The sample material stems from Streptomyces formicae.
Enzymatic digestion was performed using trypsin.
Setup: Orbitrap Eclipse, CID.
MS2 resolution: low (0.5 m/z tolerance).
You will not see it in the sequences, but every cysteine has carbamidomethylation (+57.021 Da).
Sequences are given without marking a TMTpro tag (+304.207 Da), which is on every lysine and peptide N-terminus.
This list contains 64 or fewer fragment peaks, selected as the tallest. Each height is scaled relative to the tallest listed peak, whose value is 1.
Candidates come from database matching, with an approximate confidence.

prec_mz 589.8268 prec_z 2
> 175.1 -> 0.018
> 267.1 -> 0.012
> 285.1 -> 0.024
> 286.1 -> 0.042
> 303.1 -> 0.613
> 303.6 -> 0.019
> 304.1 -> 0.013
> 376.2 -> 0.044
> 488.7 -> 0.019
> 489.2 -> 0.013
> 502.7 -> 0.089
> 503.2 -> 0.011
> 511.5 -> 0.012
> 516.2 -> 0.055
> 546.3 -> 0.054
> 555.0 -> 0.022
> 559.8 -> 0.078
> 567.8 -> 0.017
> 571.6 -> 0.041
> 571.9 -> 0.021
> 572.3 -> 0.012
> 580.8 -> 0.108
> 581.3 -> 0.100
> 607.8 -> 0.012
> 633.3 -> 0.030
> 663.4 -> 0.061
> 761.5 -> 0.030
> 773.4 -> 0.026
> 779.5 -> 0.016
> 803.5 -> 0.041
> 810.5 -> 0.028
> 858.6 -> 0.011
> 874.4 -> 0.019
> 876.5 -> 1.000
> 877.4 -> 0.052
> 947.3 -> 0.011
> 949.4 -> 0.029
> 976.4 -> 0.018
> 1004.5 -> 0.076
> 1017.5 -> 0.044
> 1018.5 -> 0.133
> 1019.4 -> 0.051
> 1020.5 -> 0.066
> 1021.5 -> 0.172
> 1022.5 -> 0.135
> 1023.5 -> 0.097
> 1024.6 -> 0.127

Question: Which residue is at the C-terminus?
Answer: The residue is arginine (R).

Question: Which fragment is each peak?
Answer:
m/z 285.1: y2-H2O
m/z 286.1: y2-NH3
m/z 303.1: y2
m/z 376.2: b1
m/z 580.8: prec-H2O^2
m/z 761.5: b5
m/z 803.5: y7
m/z 876.5: b6
m/z 877.4: b6+i
m/z 1004.5: b7

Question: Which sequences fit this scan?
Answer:
#1 AGLSQDQR | firm

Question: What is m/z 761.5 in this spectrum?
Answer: m/z 761.5 = b5; the first 5 residues (AGLSQ), charge 1+.